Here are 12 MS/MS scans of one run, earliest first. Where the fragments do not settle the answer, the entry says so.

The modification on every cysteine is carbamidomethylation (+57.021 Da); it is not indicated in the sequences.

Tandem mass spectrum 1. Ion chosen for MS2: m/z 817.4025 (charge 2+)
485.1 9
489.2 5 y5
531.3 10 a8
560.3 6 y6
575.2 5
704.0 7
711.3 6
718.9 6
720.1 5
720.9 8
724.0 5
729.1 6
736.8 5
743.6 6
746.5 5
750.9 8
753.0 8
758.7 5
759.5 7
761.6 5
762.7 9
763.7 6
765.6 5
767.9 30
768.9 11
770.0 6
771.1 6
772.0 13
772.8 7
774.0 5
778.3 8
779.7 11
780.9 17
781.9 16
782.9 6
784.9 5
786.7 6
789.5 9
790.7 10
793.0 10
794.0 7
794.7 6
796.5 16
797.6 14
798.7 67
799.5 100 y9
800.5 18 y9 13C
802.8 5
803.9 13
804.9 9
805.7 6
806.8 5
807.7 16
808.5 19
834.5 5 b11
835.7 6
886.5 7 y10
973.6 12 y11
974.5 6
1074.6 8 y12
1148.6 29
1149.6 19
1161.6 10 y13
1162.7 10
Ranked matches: {"GASGAGASTSSPAAATAAAR as its M+1 isotope": "probable"}
Source protein: TatD related DNase (CHLRE_10g429601v5, A0A2K3D9S7); Taxon: Chlamydomonas reinhardtii

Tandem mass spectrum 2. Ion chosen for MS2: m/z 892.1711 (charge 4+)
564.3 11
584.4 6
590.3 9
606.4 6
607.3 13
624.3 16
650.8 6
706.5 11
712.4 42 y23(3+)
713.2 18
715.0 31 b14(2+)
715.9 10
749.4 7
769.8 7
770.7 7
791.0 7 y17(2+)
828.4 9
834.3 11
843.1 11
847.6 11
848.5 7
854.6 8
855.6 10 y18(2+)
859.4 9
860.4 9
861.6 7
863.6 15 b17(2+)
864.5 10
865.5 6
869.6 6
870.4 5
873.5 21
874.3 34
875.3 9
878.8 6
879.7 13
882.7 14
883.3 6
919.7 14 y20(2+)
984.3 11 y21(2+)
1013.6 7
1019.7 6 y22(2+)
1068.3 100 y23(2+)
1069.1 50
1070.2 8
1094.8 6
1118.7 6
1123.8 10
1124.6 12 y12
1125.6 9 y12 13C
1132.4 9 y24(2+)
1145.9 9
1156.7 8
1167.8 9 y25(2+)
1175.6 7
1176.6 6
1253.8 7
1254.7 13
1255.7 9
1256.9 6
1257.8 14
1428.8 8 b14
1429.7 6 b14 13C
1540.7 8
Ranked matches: {"KAEAADKAEDAEAQPAEGAEGAEAKPESGGEGAAPPR as its M+3 isotope": "probable"}
Source protein: Uncharacterized protein (CHLRE_16g679900v5, A0A2K3CV53); Taxon: Chlamydomonas reinhardtii

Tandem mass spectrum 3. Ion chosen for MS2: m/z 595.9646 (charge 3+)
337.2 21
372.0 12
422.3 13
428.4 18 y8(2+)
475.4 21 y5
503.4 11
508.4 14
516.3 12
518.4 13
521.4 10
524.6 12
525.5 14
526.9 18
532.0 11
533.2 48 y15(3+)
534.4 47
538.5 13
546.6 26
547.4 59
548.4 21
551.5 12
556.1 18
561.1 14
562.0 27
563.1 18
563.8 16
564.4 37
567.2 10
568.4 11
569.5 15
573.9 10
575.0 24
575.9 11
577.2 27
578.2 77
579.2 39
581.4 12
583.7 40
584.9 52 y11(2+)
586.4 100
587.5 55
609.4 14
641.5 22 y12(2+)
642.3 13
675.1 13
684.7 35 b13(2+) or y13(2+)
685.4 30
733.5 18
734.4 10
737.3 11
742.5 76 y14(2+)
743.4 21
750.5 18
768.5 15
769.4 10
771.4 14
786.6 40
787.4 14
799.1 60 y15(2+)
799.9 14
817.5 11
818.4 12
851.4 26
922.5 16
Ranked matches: {"TSLDSLTPDKDHGVSGR as its M+1 isotope": "secure"}
Source protein: pullulanase (CHLRE_11g476650v5, A0A2K3D8D2); Taxon: Chlamydomonas reinhardtii

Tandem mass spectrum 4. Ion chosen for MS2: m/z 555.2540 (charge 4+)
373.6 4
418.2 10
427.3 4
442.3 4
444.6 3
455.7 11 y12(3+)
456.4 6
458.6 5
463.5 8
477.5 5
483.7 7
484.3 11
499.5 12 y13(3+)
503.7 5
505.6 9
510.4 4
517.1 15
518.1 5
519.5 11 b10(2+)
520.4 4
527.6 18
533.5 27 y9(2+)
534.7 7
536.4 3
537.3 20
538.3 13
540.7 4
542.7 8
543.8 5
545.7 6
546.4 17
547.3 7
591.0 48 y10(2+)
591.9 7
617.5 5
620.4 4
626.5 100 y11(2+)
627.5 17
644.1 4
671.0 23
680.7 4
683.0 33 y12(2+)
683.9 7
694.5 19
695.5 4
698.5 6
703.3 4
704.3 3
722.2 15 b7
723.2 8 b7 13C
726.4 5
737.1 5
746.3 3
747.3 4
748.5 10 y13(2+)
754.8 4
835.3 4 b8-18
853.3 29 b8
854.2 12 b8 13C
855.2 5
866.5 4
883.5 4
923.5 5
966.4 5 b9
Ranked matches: {"FGDEGSEMLADIRPNEDHGK as its M+1 isotope": "probable"}

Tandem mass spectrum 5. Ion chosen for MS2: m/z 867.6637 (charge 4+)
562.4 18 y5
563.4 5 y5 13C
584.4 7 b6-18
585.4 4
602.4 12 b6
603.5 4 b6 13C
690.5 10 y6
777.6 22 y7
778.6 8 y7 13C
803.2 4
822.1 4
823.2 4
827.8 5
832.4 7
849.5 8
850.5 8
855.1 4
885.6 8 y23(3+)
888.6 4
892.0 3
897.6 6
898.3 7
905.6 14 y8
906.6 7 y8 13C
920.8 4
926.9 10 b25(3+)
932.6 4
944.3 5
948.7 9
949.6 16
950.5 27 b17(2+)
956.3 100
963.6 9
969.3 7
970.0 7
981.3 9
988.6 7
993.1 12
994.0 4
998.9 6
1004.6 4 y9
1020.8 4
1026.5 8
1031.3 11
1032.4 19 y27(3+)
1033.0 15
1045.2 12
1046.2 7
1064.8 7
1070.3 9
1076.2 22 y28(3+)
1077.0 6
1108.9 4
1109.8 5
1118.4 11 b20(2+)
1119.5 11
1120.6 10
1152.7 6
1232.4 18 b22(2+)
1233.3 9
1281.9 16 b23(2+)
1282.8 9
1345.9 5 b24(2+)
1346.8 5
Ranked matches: {"AAVMTQPDPEDPLKDKYGDYPMVQSQGQTTR as its M+1 isotope": "secure"}
Source protein: aspartate--tRNA ligase (CHLRE_06g279150v5, A8J1X8); Taxon: Chlamydomonas reinhardtii

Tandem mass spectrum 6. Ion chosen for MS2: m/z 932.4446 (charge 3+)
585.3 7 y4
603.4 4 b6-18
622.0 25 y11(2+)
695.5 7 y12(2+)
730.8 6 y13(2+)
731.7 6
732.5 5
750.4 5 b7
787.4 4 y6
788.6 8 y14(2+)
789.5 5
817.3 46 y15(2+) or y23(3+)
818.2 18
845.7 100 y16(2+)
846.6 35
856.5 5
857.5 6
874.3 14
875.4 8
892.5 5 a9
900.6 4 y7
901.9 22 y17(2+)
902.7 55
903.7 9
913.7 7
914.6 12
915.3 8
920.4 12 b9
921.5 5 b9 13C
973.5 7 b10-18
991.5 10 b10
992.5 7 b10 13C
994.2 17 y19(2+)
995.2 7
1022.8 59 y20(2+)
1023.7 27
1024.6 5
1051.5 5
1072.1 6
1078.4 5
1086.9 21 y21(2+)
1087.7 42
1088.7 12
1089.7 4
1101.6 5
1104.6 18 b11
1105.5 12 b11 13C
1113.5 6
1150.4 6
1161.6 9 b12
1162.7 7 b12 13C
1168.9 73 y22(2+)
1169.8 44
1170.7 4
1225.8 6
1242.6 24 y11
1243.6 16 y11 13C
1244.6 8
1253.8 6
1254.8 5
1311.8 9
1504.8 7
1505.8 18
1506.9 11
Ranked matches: {"ATDGLYEGIAIGGDAFPGSTLSDHCLR as its M+2 isotope": "secure"}
Source protein: ATP citrate synthase (CHLRE_02g088600v5, A0A2K3E135); Taxon: Chlamydomonas reinhardtii

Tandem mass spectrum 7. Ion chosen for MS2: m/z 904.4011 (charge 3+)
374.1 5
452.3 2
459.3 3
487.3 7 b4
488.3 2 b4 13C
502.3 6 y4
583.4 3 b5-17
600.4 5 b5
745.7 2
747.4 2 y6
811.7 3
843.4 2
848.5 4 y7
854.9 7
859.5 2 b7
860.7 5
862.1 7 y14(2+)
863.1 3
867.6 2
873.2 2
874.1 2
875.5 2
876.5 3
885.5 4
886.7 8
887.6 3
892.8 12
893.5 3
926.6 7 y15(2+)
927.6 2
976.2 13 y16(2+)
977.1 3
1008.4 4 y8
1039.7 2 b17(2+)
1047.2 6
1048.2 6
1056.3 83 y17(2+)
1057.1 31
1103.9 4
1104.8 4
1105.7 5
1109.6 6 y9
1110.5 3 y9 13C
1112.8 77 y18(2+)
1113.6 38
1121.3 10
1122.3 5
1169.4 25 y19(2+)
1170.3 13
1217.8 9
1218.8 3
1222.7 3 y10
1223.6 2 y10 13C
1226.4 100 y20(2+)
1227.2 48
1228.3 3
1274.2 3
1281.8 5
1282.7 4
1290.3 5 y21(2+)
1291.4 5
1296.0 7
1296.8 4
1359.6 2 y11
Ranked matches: {"MQNLICVETMMHLTCTNMPEEK as its M+1 isotope": "secure"}
Source protein: methylenetetrahydrofolate reductase (NADH) (CHLRE_10g433600v5, A0A2K3DA10); Taxon: Chlamydomonas reinhardtii

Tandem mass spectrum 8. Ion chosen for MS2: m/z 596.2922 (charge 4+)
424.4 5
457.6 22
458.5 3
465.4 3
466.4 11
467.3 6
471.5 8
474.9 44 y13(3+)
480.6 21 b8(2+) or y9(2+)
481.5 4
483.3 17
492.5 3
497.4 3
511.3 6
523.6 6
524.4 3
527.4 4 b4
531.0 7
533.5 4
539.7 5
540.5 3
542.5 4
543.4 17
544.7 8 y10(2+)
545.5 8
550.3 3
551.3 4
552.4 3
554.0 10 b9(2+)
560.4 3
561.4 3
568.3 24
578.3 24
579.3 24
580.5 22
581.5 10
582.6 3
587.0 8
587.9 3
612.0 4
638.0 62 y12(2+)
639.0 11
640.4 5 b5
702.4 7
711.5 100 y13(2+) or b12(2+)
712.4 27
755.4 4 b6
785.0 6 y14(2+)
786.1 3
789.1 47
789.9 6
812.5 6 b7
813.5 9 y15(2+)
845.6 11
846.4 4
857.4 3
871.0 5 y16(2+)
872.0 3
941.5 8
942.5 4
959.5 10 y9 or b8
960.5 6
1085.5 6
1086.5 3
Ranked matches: {"LHYLLDGFFDAEGHMTPAFAK as its M+2 isotope": "secure"}
Source protein: AB hydrolase-1 domain-containing protein (CHLRE_03g193700v5, A0A2K3DYK2); Taxon: Chlamydomonas reinhardtii

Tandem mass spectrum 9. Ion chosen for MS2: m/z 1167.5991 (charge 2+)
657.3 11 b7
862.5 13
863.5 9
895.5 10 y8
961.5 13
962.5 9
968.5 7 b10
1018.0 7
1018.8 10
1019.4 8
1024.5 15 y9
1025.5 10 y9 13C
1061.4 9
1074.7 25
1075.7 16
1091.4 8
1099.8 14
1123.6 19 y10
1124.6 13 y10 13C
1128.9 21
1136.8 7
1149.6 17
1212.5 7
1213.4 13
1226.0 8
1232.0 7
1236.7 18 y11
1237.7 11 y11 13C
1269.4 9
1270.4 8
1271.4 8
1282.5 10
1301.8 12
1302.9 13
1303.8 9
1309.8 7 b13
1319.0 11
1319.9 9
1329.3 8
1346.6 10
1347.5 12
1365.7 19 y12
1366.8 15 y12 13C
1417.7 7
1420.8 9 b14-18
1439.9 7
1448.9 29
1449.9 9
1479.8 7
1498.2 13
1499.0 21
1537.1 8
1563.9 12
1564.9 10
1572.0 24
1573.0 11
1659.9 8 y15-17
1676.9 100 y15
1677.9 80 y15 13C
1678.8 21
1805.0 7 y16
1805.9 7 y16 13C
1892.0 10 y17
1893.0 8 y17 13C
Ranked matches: {"AGAIESQPTLELVEDLFNTSAK as its M+1 isotope": "probable"}
Source protein: Carbohydrate kinase PfkB domain-containing protein (CHLRE_13g561850v5, A0A2K3CZ34); Taxon: Chlamydomonas reinhardtii

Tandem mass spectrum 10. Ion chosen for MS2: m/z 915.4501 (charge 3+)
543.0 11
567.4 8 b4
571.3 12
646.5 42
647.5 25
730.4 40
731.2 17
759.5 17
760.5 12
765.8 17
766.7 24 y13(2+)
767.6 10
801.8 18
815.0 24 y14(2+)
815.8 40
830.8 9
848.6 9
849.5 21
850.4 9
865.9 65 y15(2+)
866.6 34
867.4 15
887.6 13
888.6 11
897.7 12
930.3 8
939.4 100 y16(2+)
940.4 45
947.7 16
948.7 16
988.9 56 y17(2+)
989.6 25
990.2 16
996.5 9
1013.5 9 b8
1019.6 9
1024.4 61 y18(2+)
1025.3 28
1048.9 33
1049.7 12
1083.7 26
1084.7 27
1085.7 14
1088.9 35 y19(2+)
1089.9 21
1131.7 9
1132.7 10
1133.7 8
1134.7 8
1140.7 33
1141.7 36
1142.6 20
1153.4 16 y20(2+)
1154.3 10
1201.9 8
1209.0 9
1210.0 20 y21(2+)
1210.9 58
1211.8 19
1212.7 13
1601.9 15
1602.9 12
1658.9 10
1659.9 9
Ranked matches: {"YCNEEAVFTPEQVMAMVIVDLKR as its M+2 isotope": "favoured", "YCNEEAVFTPEQ[+0.9840]VMAMVIVDLKR as its M+1 isotope": "outside chance"}
Source protein: Uncharacterized protein (CHLRE_16g677000v5, A0A2K3CVB0); Taxon: Chlamydomonas reinhardtii

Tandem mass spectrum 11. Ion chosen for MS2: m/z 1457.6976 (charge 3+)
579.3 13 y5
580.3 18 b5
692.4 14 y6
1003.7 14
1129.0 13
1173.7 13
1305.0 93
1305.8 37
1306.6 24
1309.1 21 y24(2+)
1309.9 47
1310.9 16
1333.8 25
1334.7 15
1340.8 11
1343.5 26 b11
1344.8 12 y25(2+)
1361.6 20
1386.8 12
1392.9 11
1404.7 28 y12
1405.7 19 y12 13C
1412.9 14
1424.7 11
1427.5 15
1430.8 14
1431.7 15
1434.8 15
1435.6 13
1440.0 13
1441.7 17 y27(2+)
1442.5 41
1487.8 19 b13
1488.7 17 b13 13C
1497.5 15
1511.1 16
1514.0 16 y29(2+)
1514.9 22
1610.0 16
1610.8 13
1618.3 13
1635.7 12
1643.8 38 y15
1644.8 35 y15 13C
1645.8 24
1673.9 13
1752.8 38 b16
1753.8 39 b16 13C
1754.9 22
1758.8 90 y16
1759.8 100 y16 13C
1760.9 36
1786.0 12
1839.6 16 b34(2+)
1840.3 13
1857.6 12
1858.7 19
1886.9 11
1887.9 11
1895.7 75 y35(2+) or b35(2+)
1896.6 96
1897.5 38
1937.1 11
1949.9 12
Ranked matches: {"VSFFVPFDM[+15.9949]QESGPPAPVDSTLFVDPAAATDYYVLSYPGR as its M+2 isotope": "probable", "VSFFVPFDM[+15.9949]Q[+0.9840]ESGPPAPVDSTLFVDPAAATDYYVLSYPGR as its M+1 isotope": "outside chance"}
Source protein: SOUL heme-binding protein (CHLRE_06g299700v5, A0A2K3DQW1); Taxon: Chlamydomonas reinhardtii

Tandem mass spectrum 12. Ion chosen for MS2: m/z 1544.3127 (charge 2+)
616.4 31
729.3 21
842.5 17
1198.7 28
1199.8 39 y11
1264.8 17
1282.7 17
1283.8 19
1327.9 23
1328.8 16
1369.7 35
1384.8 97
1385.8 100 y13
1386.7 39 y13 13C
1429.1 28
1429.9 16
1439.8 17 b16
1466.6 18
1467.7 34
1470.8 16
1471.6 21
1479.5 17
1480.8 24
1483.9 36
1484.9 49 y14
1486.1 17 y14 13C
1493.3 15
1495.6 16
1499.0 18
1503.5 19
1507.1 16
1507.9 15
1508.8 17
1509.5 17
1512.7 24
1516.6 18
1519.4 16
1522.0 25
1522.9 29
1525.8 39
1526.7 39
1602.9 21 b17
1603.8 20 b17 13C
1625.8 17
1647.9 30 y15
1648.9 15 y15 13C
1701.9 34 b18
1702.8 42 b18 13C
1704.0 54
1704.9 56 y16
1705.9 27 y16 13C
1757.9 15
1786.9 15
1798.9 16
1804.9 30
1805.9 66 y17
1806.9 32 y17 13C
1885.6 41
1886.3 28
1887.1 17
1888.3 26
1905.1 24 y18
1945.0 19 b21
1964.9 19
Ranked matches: {"AAALTAAAAVEELVTGYVGEGDLALIEAQ[+0.9840]LR as its M+1 isotope": "favoured", "AAALTAAAAVEELVTGYVGEGDLALIEAQLR as its M+2 isotope": "outside chance"}
Source protein: Cytochrome P450 (CHLRE_08g384000v5, A0A2K3DI95); Taxon: Chlamydomonas reinhardtii

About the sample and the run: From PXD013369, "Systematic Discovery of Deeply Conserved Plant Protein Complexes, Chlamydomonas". This one is from Chlamydomonas reinhardtii. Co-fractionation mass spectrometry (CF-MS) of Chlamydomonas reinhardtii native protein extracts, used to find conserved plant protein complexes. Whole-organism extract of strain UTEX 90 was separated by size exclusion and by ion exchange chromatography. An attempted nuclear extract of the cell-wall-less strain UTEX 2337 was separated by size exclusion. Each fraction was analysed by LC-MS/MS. Native lysis (liquid N2 grinding, freeze-thaw, NP40 buffer, sonication) or CelLytic PN nuclear extraction; SEC (BioSep-SEC-s4000) or mixed-bed ion exchange (PolyWAX-PolyWAX-PolyCAT); trypsin digestion (SP3 or in solution); C18 desalting; 75 min topspeed CID LC-MS/MS on Orbitrap Fusion or Fusion Lumos. Sample conditions: run type: fraction series; material: whole cells; fraction: 50. Cleaved with trypsin. The method of fragmentation was CID. Fragment m/z values are accurate only to about 0.5.